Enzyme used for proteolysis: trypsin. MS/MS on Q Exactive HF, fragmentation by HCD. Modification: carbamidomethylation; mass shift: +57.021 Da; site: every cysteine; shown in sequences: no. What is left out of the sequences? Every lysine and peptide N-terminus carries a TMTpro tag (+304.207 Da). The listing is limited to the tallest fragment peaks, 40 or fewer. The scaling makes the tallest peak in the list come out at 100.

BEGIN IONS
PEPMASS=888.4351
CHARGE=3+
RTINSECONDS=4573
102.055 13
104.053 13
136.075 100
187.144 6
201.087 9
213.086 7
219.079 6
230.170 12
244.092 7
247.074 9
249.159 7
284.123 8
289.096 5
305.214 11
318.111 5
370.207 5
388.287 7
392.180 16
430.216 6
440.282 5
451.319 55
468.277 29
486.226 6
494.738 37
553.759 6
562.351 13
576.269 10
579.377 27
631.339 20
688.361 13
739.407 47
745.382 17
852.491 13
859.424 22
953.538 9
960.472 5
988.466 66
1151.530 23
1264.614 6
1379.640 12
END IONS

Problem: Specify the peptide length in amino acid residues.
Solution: Length: 17 residues.

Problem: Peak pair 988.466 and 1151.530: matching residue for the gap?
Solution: The separation is 163.064, consistent with tyrosine (Y) at residue mass 163.063.

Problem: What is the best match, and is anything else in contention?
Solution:
#1 YYGGNEYIDMAETLCQK, probability 0.99

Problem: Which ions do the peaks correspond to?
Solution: 136.075: Y immonium, 988.466: b6, 451.319: y1, 739.407: y3, 468.277: b1, 579.377: y2, 1151.530: b7, 859.424: b5, 631.339: b2, 745.382: b4, 392.180: int YID, 688.361: b3, 104.053: M immonium, 102.055: E immonium, 562.351: y2-NH3, 852.491: y4, 1379.640: b9, 305.214: tag ion, 247.074: int DM, 953.538: y5, 201.087: int AE, 244.092: int NE, 219.079: int DM-CO, 1264.614: b8, 960.472: a6, 370.207: y3++, 318.111: int DMA, 289.096: int CQ, 440.282: a1

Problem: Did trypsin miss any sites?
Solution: It has none.

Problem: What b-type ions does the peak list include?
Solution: b1, b2, b3, b4, b5, b6, b7, b8 and b9.